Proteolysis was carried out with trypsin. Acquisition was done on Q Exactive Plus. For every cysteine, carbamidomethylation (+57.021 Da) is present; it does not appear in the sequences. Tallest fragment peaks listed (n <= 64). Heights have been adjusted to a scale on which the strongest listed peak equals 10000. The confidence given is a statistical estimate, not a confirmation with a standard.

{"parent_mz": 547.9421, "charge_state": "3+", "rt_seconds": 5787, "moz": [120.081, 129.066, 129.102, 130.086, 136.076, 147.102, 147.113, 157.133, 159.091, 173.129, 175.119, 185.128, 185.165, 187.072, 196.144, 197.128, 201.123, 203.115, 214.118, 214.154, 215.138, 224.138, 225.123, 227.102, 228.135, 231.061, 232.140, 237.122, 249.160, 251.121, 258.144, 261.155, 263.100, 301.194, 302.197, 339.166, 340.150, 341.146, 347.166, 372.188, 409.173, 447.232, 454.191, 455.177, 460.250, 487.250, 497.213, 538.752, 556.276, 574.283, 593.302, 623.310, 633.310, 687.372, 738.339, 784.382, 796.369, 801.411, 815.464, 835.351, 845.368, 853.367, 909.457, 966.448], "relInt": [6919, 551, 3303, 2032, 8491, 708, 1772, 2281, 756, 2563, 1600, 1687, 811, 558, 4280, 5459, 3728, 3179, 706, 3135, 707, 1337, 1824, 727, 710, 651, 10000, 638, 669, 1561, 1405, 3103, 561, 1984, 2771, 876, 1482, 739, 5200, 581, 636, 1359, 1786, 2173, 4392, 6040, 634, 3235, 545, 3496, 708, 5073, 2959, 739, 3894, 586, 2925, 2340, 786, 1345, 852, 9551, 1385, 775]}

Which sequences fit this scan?
* VTFSSGYVNLSPENK	99%

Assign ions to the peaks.
imm. Y 136.076; imm. F 120.081; y4 487.250; b2 201.123; y5 574.283; y1-H2O 129.102; y2 261.155; a2 173.129; y7 801.411; y1-NH3 130.086; y1 147.113; int. PEN 341.146; y6 687.372; y7-NH3 784.382; y3-H2O 372.188; y5-H2O 556.276

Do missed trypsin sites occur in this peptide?
None present.

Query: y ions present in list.
y1, y2, y4, y5, y6 and y7.

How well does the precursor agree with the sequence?
The error is -0.1 ppm relative to the theoretical m/z of 547.9421.